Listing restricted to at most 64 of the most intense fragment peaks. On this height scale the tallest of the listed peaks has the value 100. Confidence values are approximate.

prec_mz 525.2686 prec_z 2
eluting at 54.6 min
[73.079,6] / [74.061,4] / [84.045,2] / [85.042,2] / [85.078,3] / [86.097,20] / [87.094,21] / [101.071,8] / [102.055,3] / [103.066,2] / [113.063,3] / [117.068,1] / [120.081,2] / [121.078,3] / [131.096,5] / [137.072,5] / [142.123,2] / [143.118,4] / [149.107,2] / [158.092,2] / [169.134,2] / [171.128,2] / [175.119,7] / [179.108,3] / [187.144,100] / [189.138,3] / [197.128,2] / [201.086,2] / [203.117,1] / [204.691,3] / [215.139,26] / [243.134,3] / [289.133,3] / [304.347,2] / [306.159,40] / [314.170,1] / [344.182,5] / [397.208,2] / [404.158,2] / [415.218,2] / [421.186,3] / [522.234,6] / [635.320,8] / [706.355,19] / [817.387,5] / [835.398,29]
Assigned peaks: a2 (187.144); y2 (306.159); y7 (835.398); b2 (215.139); imm. L/I (86.097); y6 (706.355); y5 (635.320); y1 (175.119); y4 (522.234); b3 (344.182); y7-H2O (817.387); a1 (74.061); LE internal (243.134); imm. E (102.055); y2-NH3 (289.133); y3 (421.186); imm. E-H2O (84.045); y1-NH3 (158.092); EA internal (201.086); b4 (415.218); b4-H2O (397.208); b2-H2O (197.128); y3-NH3 (404.158); LEA internal (314.170)
First choice: TLEALTDMR
Confidence: almost certain
Formula: C43H76N12O16S | Theoretical neutral mass: 1048.5223 Da | Mass error: +0.3 ppm | Share of listed intensity explained: 78% | Bonds covered: 7 of 8 | From protein: Cytosol aminopeptidase (1281173, Q7PYI2) | Residues: 308-316 | Observed mass: 1048.523 Da

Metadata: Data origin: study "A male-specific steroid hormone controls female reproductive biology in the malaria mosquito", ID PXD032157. Organism(s): Anopheles gambiae str. PEST. Conditions of this sample: material: female atrium (lower reproductive tract); treatment: mated to unlabelled male; time: 24 hours post-mating; extract: pellet (insoluble fraction). Digestion: trypsin. Recorded with HCD fragmentation (instrument: Q Exactive HF).